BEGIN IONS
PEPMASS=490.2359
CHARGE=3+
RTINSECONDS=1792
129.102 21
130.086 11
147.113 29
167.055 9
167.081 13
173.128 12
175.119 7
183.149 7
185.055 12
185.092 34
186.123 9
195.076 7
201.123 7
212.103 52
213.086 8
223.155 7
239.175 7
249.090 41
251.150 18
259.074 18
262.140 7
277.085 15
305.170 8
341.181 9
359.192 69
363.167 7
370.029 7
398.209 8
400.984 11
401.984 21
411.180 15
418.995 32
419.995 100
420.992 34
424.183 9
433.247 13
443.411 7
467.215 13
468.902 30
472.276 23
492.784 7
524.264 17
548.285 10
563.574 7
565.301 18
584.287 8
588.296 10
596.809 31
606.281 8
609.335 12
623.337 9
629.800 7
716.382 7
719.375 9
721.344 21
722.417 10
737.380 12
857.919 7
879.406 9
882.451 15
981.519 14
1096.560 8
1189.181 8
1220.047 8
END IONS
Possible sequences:
  M[Oxidation]EPNVC[Carbamidomethyl]IHLPDK, confident
Monoisotopic mass: 1467.6850 Da | Precursor mass error: +0.6 ppm | Cleavages seen: 10 of 11 | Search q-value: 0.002 | Precursor neutral mass: 1467.686 Da | Residues the ladder does not order: M1-E2
What each peak is: [(147.113, "y1 +K"), (262.140, "y2 +D"), (359.192, "y3 +P"), (472.276, "y4 +L"), (609.335, "y5 +H"), (305.170, "y5^2"), (722.417, "y6 +I"), (882.451, "y7 +C[Carbamidomethyl]"), (981.519, "y8 +V"), (548.285, "y9^2 +N"), (596.809, "y10^2 +P"), (398.209, "y10^3"), (277.085, "b2 +M[Oxidation]E"), (129.102, "y1-H2O"), (130.086, "y1-NH3"), (341.181, "y3-H2O"), (588.296, "y10-NH3^2"), (213.086, "b2-CH4SO"), (259.074, "b2-H2O"), (424.183, "b4-CH4SO"), (249.090, "a2"), (468.902, "precursor-CH4SO^3"), (411.180, "internal-C[Carbamidomethyl]IH"), (524.264, "internal-C[Carbamidomethyl]IHL"), (584.287, "internal-PNVC[Carbamidomethyl]I"), (721.344, "internal-PNVC[Carbamidomethyl]IH")]

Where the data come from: Protein digestion was performed with trypsin. Recorded on Q Exactive.